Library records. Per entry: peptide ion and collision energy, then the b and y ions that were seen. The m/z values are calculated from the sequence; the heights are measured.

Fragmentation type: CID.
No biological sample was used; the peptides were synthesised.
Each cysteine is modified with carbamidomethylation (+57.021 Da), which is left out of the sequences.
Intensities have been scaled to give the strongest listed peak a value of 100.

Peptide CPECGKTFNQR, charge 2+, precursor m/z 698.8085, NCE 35
303.178 -> 6 y2
387.133 -> 35 b3
417.220 -> 18 y3
505.745 -> 35 y8^2
547.164 -> 12 b4
564.289 -> 35 y4
570.267 -> 71 y9^2
604.185 -> 12 b5
618.793 -> 59 y10^2
665.337 -> 100 y5
732.280 -> 18 b6
793.432 -> 18 y6
833.328 -> 12 b7
850.453 -> 59 y7
980.396 -> 6 b8
1010.484 -> 59 y8
1139.526 -> 24 y9

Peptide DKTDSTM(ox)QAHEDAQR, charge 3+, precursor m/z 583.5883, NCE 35
175.119 -> 1 y1
244.129 -> 9 b2
345.177 -> 3 b3
374.215 -> 10 y3
378.175 -> 5 y6^2
413.694 -> 2 y7^2
460.204 -> 5 b4
489.242 -> 5 y4
497.711 -> 1 b9^2
547.236 -> 6 b5
551.241 -> 11 y9^2
566.240 -> 12 b10^2
601.765 -> 3 y10^2
618.284 -> 9 y5
630.762 -> 2 b11^2
645.281 -> 14 y11^2
688.275 -> 8 b12^2
702.794 -> 36 y12^2
753.318 -> 100 y13^2
755.343 -> 12 y6
787.823 -> 2 b14^2
826.380 -> 3 y7
954.439 -> 1 y8
994.415 -> 1 b9

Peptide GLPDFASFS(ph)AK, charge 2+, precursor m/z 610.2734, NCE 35
385.148 -> 2 y3
476.694 -> 16 y8^2
525.221 -> 100 y9^2
530.261 -> 2 b5
532.217 -> 1 y4
581.763 -> 6 y10^2
601.298 -> 7 b6
619.249 -> 2 y5
690.286 -> 2 y6
837.354 -> 1 y7
1049.434 -> 5 y9

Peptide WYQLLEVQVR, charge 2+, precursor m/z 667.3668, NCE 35
274.187 -> 11 y2
350.150 -> 24 b2
402.246 -> 35 y3
428.766 -> 1 y7^2
478.208 -> 34 b3
492.795 -> 15 y8^2
501.314 -> 61 y4
574.327 -> 7 y9^2
591.293 -> 35 b4
630.357 -> 100 y5
704.377 -> 46 b5
743.441 -> 76 y6
833.419 -> 49 b6
856.525 -> 65 y7
932.488 -> 22 b7
984.584 -> 77 y8
1060.546 -> 11 b8
1147.647 -> 6 y9
1159.615 -> 15 b9

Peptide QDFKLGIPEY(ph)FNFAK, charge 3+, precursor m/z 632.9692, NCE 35
401.727 -> 1 b7^2
548.231 -> 100 y8^2
604.773 -> 6 y9^2
626.330 -> 1 y5
689.362 -> 3 b6
753.873 -> 2 y12^2
802.446 -> 8 b7
827.407 -> 5 y13^2
869.359 -> 2 y6
875.897 -> 2 b14^2
884.921 -> 1 y14^2
1095.455 -> 5 y8

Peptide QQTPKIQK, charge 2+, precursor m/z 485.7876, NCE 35
147.113 -> 24 y1
257.124 -> 25 b2
258.679 -> 4 y4^2
275.171 -> 20 y2
292.164 -> 13 b5^2
307.205 -> 2 y5^2
348.706 -> 25 b6^2
358.172 -> 100 b3
388.255 -> 44 y3
412.735 -> 19 b7^2
421.758 -> 5 y7^2
455.225 -> 47 b4
516.350 -> 45 y4
583.320 -> 65 b5
613.403 -> 7 y5
696.404 -> 66 b6
714.451 -> 35 y6
824.462 -> 53 b7
842.509 -> 24 y7

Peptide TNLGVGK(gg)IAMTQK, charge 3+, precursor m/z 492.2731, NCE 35
147.113 -> 2 y1
188.613 -> 1 y3^2
216.098 -> 33 b2
254.133 -> 2 y4^2
275.171 -> 2 y2
289.652 -> 5 y5^2
329.182 -> 15 b3
346.194 -> 8 y6^2
376.219 -> 16 y3
386.203 -> 6 b4
392.719 -> 4 b7^2
449.261 -> 10 b8^2
467.263 -> 22 y7^2
485.272 -> 7 b5
495.774 -> 3 y8^2
507.260 -> 34 y4
542.293 -> 5 b6
545.308 -> 46 y9^2
550.300 -> 3 b10^2
573.819 -> 80 y10^2
578.297 -> 56 y5
600.824 -> 7 b11^2
630.361 -> 100 y11^2
664.853 -> 3 b12^2
687.382 -> 13 y12^2
691.381 -> 23 y6
784.431 -> 5 b7
897.515 -> 1 b8

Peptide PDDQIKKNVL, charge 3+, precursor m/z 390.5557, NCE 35
132.102 -> 9 y1
213.087 -> 8 b2
231.170 -> 3 y2
301.205 -> 2 y5^2
328.114 -> 27 b3
345.213 -> 3 y3
349.179 -> 3 b6^2
357.747 -> 3 y6^2
413.227 -> 27 b7^2
421.777 -> 11 y7^2
456.173 -> 17 b4
470.248 -> 24 b8^2
473.308 -> 6 y4
479.290 -> 27 y8^2
519.783 -> 42 b9^2
536.803 -> 100 y9^2
569.257 -> 5 b5
601.403 -> 6 y5

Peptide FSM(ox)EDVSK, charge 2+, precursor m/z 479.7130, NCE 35
147.113 -> 3 y1
234.145 -> 18 y2
235.108 -> 32 b2
333.213 -> 25 y3
362.663 -> 23 y6^2
382.143 -> 8 b3
448.240 -> 46 y4
511.186 -> 5 b4
577.283 -> 45 y5
626.213 -> 20 b5
724.318 -> 100 y6
725.281 -> 38 b6
811.350 -> 48 y7
812.313 -> 19 b7

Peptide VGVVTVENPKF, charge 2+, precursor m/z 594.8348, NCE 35
256.166 -> 31 b3
294.181 -> 5 y2
355.234 -> 24 b4
391.234 -> 22 y3
456.282 -> 16 b5
467.256 -> 4 y8^2
505.277 -> 30 y4
512.295 -> 27 b10^2
516.790 -> 7 y9^2
545.301 -> 1 y10^2
555.350 -> 23 b6
634.320 -> 49 y5
684.393 -> 18 b7
733.388 -> 37 y6
798.436 -> 12 b8
834.436 -> 100 y7
895.488 -> 3 b9
933.504 -> 47 y8
1023.583 -> 7 b10
1032.572 -> 4 y9
1089.594 -> 5 y10

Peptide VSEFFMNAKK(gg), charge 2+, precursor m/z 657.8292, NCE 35
261.156 -> 28 y1
316.150 -> 10 b3
389.251 -> 23 y2
426.723 -> 5 y6^2
460.288 -> 27 y3
463.219 -> 17 b4
500.258 -> 10 y7^2
527.755 -> 3 b9^2
564.779 -> 40 y8^2
574.331 -> 70 y4
608.295 -> 43 y9^2
610.287 -> 18 b5
705.371 -> 100 y5
741.328 -> 12 b6
852.440 -> 97 y6
855.371 -> 8 b7
926.408 -> 11 b8
999.508 -> 49 y7
1054.503 -> 14 b9
1128.551 -> 9 y8
1215.583 -> 2 y9